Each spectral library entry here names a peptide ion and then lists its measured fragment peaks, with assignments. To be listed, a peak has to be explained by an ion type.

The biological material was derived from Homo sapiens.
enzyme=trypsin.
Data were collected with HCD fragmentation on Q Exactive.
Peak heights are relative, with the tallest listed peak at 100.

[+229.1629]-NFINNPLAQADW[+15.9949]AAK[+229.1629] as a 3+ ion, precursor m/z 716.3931
120.08(10.3) (Imm-F)
159.09(7.8) (Imm-W)
183.15(10.6) (internal PL-CO)
200.10(8.1) (internal AQ)
211.14(7.2) (internal PL)
229.09(5.1) (internal NN)
230.17(44.3) (tag ion)
282.18(4.0) (internal PLA)
318.11(4.1) (internal DW[+15.9949])
344.21(12.7) (b(1)+)
376.28(40.5) (y(1)+)
447.31(45.1) (y(2)+)
463.29(6.7) (a(2)+)
491.28(32.0) (b(2)+)
518.35(28.5) (y(3)+)
576.37(4.7) (a(3)+)
604.37(30.2) (b(3)+)
690.41(3.7) (a(4)+)
702.41(15.6) (y(4)-H2O+)
718.41(41.1) (b(4)+)
720.43(17.4) (y(4)+)
804.46(8.5) (a(5)+)
815.43(9.5) (b(5)-NH3+)
832.45(100.0) (b(5)+)
835.45(17.1) (y(5)+)
906.49(9.8) (y(6)+)
929.51(3.7) (b(6)+)
1014.60(3.5) (a(7)+)
1034.55(4.6) (y(7)+)
1042.59(8.5) (b(7)+)
1105.59(5.5) (y(8)+)
1113.63(5.4) (b(8)+)
Estimated probability: 0.90